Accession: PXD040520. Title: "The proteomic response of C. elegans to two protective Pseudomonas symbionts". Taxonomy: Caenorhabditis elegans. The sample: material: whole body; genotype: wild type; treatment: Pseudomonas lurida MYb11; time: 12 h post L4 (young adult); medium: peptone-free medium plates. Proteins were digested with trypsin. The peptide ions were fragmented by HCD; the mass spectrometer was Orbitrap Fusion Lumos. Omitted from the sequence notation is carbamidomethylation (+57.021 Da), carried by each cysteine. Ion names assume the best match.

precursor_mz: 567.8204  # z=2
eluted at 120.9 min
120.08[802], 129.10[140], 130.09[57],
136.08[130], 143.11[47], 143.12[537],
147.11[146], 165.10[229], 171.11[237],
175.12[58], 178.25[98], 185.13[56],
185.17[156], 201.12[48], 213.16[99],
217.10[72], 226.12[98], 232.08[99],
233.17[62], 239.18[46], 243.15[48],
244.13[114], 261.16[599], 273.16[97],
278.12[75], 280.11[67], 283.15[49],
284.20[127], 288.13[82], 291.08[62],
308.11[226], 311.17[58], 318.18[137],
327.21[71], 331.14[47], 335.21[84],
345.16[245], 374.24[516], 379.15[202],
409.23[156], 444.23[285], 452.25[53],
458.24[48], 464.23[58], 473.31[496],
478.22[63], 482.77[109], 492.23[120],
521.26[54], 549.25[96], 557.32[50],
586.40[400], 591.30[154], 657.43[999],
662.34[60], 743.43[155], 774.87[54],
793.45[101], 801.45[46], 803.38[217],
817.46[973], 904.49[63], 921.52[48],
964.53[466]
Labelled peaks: y1 +K 147.11; y2 +N 261.16; y3 +I 374.24; y4 +V 473.31; y5 +I 586.40; y6 +A 657.43; y7 +C 817.46; y7²⁺ 409.23; y8 +F 964.53; y8²⁺ 482.77; b2 +GL 171.11; b3 +F 318.18; b4 +C 478.22; b5 +A 549.25; b6 +I 662.34; y1-H2O 129.10; y1-NH3 130.09; y2-H2O 243.15; y2-NH3 244.13; a2 143.12; a5 521.26; internal-AI 185.13; internal-IV-CO 185.17; internal-IV 213.16; internal-CA 232.08; internal-FC-CO 280.11; internal-AIV 284.20; internal-FC 308.11; internal-VIN 327.21; internal-CAI 345.16; internal-FCA 379.15; internal-CAIV 444.23; internal-LFCA 492.23; F immonium 120.08
Leading candidate: GLFCAIVINK
Certainty: 0.99
Could also be: -
PTMs: only the fixed ones; Formula: C52H87N13O13S; Calculated monoisotopic mass: 1133.6267 Da; Mass error: -0.4 ppm; Share of listed intensity explained: 78%; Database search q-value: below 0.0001; Protein match: Probable ornithine aminotransferase, mitochondrial (oatr-1, Q18040); Protein positions: 356-365; Protein's organism: Caenorhabditis elegans; Neutral mass: 1133.626 Da; Residues whose order the peaks leave open: G1-L2